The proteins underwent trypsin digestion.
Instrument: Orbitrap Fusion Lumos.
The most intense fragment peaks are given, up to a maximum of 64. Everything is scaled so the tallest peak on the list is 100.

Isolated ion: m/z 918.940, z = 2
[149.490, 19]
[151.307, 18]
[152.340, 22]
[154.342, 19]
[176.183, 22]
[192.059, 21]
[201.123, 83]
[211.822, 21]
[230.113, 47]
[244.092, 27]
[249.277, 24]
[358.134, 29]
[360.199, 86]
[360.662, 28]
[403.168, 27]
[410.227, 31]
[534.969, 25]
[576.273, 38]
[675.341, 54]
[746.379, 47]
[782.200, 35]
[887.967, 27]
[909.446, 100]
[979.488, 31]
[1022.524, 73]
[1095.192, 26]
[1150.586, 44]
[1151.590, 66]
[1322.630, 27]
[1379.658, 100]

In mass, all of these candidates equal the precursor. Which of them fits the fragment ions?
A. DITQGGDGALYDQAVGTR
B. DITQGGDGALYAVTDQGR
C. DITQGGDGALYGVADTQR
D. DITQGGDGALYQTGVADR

DITQGGDGALYAVTDQGR (B). Counting the matched b and y ions gives 6 for A, 9 for B, 6 for C and 6 for D.

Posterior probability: 0.99
Peak identities: a2 at 201.123, TQ internal at 230.113, DQ internal at 244.092, QGGD internal at 358.134, y3 at 360.199, y5 at 576.273, y6 at 675.341, y7 at 746.379, y8 at 909.446, y9 at 1022.524, y11 at 1150.586, y13 at 1322.630, y14 at 1379.658